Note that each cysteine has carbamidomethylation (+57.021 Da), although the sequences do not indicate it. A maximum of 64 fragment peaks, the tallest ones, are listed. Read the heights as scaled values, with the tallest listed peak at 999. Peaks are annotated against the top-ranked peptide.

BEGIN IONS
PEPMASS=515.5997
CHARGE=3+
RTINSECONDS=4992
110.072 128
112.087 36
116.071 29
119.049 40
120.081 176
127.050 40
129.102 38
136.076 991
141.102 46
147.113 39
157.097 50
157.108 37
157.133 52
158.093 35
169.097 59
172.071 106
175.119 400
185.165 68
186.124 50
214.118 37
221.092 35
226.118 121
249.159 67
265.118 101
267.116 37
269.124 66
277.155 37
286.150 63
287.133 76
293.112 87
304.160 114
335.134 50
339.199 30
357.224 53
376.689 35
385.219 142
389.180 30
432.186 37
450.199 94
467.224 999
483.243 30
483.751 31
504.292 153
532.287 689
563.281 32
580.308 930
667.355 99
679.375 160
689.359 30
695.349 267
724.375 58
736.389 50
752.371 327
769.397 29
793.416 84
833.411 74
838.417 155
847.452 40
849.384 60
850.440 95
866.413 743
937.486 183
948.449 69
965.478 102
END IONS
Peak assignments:
* 175.119 = y1 +R
* 304.160 = y2 +E
* 467.224 = y3 +Y
* 580.308 = y4 +I
* 679.375 = y5 +V
* 793.416 = y6 +N
* 850.440 = y7 +G
* 286.150 = b2 +RE
* 385.219 = b3 +V
* 532.287 = b4 +F
* 695.349 = b5 +Y
* 752.371 = b6 +G
* 376.689 = b6^2
* 866.413 = b7 +N
* 965.478 = b8 +V
* 483.243 = b8^2
* 157.108 = y1-H2O
* 158.093 = y1-NH3
* 287.133 = y2-NH3
* 450.199 = y3-NH3
* 563.281 = y4-NH3
* 833.411 = y7-NH3
* 269.124 = b2-NH3
* 849.384 = b7-NH3
* 948.449 = b8-NH3
* 357.224 = a3
* 504.292 = a4
* 667.355 = a5
* 724.375 = a6
* 838.417 = a7
* 937.486 = a8
* 172.071 = GN internal
* 186.124 = NV-CO internal
* 214.118 = NV internal
* 221.092 = YG internal
* 249.159 = IY-CO internal
* 265.118 = YE-CO internal
* 277.155 = IY internal
* 293.112 = YE internal
* 335.134 = YGN internal
* 112.087 = imm R-NH3
* 120.081 = imm F
* 136.076 = imm Y
Sequence: REVFYGNVIYER
Certainty: 0.99
Could also be: n/a
Modified residues: none
Precursor error: -0.7 ppm
Intensity explained: 89%
Bond coverage: 10 of 11
Measured neutral mass: 1543.777 Da

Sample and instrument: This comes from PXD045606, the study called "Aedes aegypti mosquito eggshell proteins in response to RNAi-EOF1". Sample from Aedes aegypti aegypti. Conditions of this sample: material: eggshell from mature ovarian follicles; extract: 6 M guanidine hydrochloride extraction, gel band; time: 4 days after blood meal. Cleavage enzyme: trypsin. MS instrument: Q Exactive Plus.